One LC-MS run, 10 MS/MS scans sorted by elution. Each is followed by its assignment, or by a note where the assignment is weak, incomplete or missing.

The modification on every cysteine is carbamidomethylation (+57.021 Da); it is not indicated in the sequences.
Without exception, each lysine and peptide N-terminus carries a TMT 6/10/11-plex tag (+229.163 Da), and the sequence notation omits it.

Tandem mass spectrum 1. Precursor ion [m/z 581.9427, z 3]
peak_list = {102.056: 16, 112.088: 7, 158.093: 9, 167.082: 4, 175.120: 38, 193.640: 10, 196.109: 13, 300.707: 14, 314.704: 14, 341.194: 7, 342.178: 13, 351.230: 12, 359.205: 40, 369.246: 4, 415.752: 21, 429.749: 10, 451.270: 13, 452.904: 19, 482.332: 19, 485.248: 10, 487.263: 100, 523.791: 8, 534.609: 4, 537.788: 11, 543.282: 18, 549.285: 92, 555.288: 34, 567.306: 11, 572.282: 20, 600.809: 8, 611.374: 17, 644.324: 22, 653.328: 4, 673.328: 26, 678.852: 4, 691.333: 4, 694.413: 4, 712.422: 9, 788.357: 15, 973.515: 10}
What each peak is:
y1: 175.12
y3: 359.21
b1^2: 193.64
b3^2: 314.70
b5^2: 429.75
b6: 973.52
b6^2: 487.26
b7^2: 537.79
y1-17: 158.09
y3-18: 341.19
y3-17: 342.18
y5-98: 485.25
y6-98: 572.28
y7-98: 673.33
y8-98: 788.36
b2-17: 482.33
b3-17: 611.37
b4-17: 712.42
b9-18^2: 600.81
b10-98^2: 644.32
parent-98^3: 549.29
E immonium: 102.06
R-17 immonium: 112.09
First choice: RLETEDTSGS(+79.97)PSR [high, 90%] or RLETEDTS(+79.97)GSPSR [very low, 5%]
Formula: C64[13C]4H116N20[15N]O30P | Monoisotopic mass: 1742.8039 Da | Precursor mass error: +1.4 ppm | Source protein: Lamin-B2 (Lmnb2, P21619) | Precursor neutral mass: 1742.806 Da

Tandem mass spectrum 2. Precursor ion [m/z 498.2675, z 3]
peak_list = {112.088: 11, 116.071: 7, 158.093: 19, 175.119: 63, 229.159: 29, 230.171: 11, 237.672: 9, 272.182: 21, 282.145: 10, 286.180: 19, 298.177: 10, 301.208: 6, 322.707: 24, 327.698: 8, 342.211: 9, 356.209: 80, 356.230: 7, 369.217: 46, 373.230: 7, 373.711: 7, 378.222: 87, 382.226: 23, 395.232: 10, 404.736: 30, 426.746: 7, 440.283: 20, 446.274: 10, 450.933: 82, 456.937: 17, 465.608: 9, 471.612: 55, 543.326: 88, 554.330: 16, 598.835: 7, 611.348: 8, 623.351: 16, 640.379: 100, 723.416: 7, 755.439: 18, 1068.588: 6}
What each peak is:
y1: 175.12
y4: 446.27
y5: 543.33
y6: 640.38
b1: 301.21
b2^2: 229.16
b3^2: 286.18
y1-17: 158.09
y3-17: 342.21
y6-17: 623.35
y7-98: 723.42
b2-17: 440.28
b3-17: 554.33
b4-18^2: 327.70
b5-98: 755.44
b5-98^2: 378.22
b6-98^2: 426.75
parent-98^3: 465.61
internal-PPS: 282.15
internal-PSL: 298.18
internal-PSLA: 369.22
internal-PPSL: 395.23
R-17 immonium: 112.09
tag ion: 230.17
First choice: ARNTT(+79.97)PPSLAR [low, 60%] or ARNT(+79.97)TPPSLAR [low, 40%]
Source protein: Zinc finger C2HC domain-containing protein 1A (Zc2hc1a, Q8BJH1) | Precursor neutral mass: 1491.781 Da

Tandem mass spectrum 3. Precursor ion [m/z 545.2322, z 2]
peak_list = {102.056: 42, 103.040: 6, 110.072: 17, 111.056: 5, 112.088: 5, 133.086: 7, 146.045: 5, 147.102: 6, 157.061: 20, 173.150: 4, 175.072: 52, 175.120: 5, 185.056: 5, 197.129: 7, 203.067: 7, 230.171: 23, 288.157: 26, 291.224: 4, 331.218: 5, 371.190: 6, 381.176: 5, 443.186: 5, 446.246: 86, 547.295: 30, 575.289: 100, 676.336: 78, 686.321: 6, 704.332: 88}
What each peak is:
b1: 331.22
b2: 446.25
b3: 575.29
b4: 704.33
y2-98: 175.07
y3-98: 288.16
b4-18: 686.32
a3: 547.30
a4: 676.34
E immonium: 102.06
tag ion: 230.17
First choice: TDEEIS(+79.97)S [moderate, 80%] or TDEEISS(+79.97) [very low, 20%]
Source protein: Syntaxin-binding protein 1 (Stxbp1, O08599) | Precursor neutral mass: 1088.450 Da

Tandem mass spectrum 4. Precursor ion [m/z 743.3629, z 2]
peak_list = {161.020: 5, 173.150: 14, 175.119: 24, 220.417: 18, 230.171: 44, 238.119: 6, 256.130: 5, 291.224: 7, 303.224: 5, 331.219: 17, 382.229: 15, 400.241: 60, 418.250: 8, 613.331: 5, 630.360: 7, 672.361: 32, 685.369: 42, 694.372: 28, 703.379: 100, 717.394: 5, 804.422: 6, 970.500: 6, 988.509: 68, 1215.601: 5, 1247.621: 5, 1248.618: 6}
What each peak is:
y1: 175.12
y6: 630.36
y7: 717.39
y8: 804.42
y10: 988.51
b1: 331.22
y6-17: 613.33
y10-18: 970.50
b2-98: 400.24
a1: 303.22
parent-98^2: 694.37
internal-SPA-18: 238.12
internal-SPA: 256.13
tag ion: 230.17
First choice: TS(+79.97)PSSSPASLSR [high, 95%]
Formula: C55[13C]4H102N16[15N]O25P | Monoisotopic mass: 1484.7075 Da | Precursor mass error: +2.5 ppm | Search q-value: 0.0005 | Source protein: Choline-phosphate cytidylyltransferase A (Pcyt1a, P49586) | Precursor neutral mass: 1484.711 Da

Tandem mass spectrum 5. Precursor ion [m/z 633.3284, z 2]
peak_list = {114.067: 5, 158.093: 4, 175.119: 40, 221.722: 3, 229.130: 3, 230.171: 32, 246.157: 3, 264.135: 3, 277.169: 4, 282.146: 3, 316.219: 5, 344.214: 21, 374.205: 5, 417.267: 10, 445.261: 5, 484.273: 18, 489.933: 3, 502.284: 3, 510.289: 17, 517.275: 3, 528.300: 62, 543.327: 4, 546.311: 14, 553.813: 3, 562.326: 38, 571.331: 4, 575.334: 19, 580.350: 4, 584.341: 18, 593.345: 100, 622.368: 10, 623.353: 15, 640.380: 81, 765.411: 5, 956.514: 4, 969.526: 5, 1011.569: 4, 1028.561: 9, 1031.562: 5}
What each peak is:
y1: 175.12
y2: 246.16
y5: 543.33
y6: 640.38
b1: 344.21
b2: 445.26
y1-17: 158.09
y2-17: 229.13
y6-18: 622.37
y6-17: 623.35
b3-98: 528.30
a1: 316.22
a2: 417.27
parent-98^2: 584.34
internal-PPS-18: 264.14
internal-PPS: 282.15
tag ion: 230.17
First choice: NTT(+79.97)PPSLAR [very high, 98%]
Formula: C48[13C]4H90N14[15N]O19P | Monoisotopic mass: 1264.6380 Da | Precursor mass error: +3.4 ppm | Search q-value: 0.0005 | Source protein: Zinc finger C2HC domain-containing protein 1A (Zc2hc1a, Q8BJH1) | Precursor neutral mass: 1264.642 Da

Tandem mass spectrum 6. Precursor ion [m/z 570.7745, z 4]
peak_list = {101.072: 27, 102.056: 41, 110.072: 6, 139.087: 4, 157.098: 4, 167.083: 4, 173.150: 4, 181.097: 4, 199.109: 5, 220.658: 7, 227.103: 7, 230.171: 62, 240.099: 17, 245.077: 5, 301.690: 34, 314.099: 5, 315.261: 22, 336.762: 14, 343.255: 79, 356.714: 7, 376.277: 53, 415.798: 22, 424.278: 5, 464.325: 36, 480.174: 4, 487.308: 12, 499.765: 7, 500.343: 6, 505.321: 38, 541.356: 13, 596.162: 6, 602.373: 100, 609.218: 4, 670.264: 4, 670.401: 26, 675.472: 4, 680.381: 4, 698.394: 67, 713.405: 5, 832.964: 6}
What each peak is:
y1: 376.28
y2: 505.32
y3: 602.37
y3^2: 301.69
b1: 343.26
b4: 698.39
y2-18: 487.31
y4-17: 713.41
y4-18^2: 356.71
b4-18: 680.38
a1: 315.26
a3: 541.36
a4: 670.40
internal-PE-28: 199.11
internal-PE: 227.10
internal-ED: 245.08
internal-PS(+79.97)SED: 596.16
Q immonium: 101.07
E immonium: 102.06
tag ion: 230.17
First choice: LPEEPS(+79.97)SEDEQQPEK [low, 50%] or LPEEPSS(+79.97)EDEQQPEK [low, 40%]
Source protein: Intersectin-1 (Itsn1, Q9Z0R4) | Precursor neutral mass: 2279.069 Da

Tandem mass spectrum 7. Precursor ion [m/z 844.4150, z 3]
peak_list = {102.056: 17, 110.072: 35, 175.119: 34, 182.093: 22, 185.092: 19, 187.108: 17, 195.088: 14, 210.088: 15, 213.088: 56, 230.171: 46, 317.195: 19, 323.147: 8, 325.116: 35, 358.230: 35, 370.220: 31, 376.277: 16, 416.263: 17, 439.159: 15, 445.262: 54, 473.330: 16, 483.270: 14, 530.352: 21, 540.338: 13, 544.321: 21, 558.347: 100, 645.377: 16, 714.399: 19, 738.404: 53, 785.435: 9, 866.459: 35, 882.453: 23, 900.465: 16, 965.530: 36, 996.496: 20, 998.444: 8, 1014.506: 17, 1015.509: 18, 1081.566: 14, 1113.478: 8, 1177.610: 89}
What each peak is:
y1: 175.12
y3: 317.20
y4: 416.26
y5: 544.32
y7: 738.40
y8: 866.46
y9: 965.53
y9^2: 483.27
y11: 1177.61
b1: 358.23
b2: 445.26
b3: 558.35
b4: 645.38
b7: 998.44
b3-18: 540.34
b5-98: 714.40
b6-98: 785.44
b7-98: 900.47
b8-98: 1014.51
a3: 530.35
internal-PD-28: 185.09
internal-GH: 195.09
internal-PD: 213.09
internal-QGH: 323.15
internal-LSS(+79.97)A: 439.16
E immonium: 102.06
H immonium: 110.07
tag ion: 230.17
b8-98 iso1: 1015.51
First choice: QSLSS(+79.97)ADNLEPDVQGHQVAAR [high, 95%]
Formula: C99[13C]4H169N31[15N]O40P | Monoisotopic mass: 2530.2016 Da | Precursor mass error: +8.5 ppm | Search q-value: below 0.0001 | Source protein: Brefeldin A-inhibited guanine nucleotide-exchange protein 2 (Arfgef2, A2A5R2) | Precursor neutral mass: 2530.223 Da

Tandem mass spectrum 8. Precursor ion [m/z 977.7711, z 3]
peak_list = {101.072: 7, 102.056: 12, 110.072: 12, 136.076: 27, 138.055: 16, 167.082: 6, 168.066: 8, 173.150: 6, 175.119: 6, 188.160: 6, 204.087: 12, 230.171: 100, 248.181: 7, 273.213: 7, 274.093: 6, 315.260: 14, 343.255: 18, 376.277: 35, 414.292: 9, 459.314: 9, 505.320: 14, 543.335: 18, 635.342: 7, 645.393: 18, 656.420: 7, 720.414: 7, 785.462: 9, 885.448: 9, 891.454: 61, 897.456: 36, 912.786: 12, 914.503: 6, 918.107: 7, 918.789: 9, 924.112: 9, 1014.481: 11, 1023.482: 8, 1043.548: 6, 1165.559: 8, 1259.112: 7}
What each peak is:
y1: 376.28
b1: 343.26
b2: 414.29
b3: 543.34
b4: 656.42
b5: 785.46
b6: 914.50
b7: 1043.55
y2-64: 459.31
y3-64: 645.39
a1: 315.26
Q immonium: 101.07
E immonium: 102.06
tag ion: 230.17
First choice: IAELEEERS(+79.97)QGSTSNS(+79.97)DWM(+15.99)K [very low, 15%] or IAELEEERSQGSTS(+79.97)NS(+79.97)DWM(+15.99)K [very low, 15%] or IAELEEERSQGS(+79.97)TSNS(+79.97)DWM(+15.99)K [very low, 10%] or IAELEEERSQGST(+79.97)SNS(+79.97)DWM(+15.99)K [very low, 10%] or anything else [low, 50%]
Precursor neutral mass: 2930.291 Da

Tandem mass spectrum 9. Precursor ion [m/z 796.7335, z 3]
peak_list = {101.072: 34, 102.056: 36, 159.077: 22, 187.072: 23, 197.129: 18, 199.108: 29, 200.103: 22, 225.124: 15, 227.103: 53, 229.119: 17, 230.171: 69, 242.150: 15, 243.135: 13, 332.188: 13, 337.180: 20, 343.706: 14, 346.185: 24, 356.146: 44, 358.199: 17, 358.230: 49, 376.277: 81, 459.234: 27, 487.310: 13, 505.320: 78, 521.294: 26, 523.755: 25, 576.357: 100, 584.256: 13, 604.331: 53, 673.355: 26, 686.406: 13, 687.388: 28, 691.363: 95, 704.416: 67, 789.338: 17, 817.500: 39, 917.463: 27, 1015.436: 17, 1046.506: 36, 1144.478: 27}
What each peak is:
y1: 376.28
y2: 505.32
y3: 576.36
y4: 704.42
y5: 817.50
b1: 358.23
b2: 521.29
b4: 789.34
b6: 1015.44
b7: 1144.48
y2-18: 487.31
y4-18: 686.41
y4-18^2: 343.71
b3-98: 604.33
b4-98: 691.36
b6-98: 917.46
b7-98: 1046.51
internal-DA-28: 159.08
internal-DA: 187.07
internal-PE-28: 199.11
internal-AQ: 200.10
internal-EI-18: 225.12
internal-PE: 227.10
internal-ID: 229.12
internal-QL: 242.15
internal-EI: 243.14
internal-PEE: 356.15
internal-PEEID: 584.26
Q immonium: 101.07
E immonium: 102.06
tag ion: 230.17
First choice: QYT(+79.97)SPEEIDAQLQAEK [moderate, 80%] or QYTS(+79.97)PEEIDAQLQAEK [very low, 20%]
Source protein: 28 kDa heat- and acid-stable phosphoprotein (Pdap1, Q3UHX2) | Precursor neutral mass: 2387.179 Da

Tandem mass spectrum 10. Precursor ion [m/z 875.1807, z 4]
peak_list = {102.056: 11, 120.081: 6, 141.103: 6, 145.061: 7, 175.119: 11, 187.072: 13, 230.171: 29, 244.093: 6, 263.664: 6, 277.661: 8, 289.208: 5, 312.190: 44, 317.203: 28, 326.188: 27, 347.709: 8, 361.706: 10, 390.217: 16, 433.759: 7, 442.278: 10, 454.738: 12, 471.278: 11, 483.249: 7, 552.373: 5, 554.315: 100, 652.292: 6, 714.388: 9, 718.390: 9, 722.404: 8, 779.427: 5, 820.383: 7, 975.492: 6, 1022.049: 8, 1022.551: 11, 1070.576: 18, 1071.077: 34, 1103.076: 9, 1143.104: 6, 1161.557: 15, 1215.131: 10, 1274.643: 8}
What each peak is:
y1: 175.12
b1: 317.20
b3: 471.28
b4: 652.29
b6: 820.38
y4-64: 442.28
y6-64: 718.39
y8-64: 975.49
y10-64: 1161.56
y11-64: 1274.64
b4-98: 554.32
b6-98: 722.40
b7-98: 779.43
a1: 289.21
internal-GEG: 244.09
internal-PPK: 552.37
E immonium: 102.06
F immonium: 120.08
tag ion: 230.17
First choice: SPGT(+79.97)PAGEGSGSPPKWQIGEQEFEALM(+15.99)R [low, 60%] or anything else [low, 40%]
Precursor neutral mass: 3496.694 Da

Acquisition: The sample was prepared from Mus musculus. The sample: method: TMT labelled, phosphopeptide enrichment, LC-MS/MS. Enzyme used for proteolysis: trypsin. Dissociation method: HCD.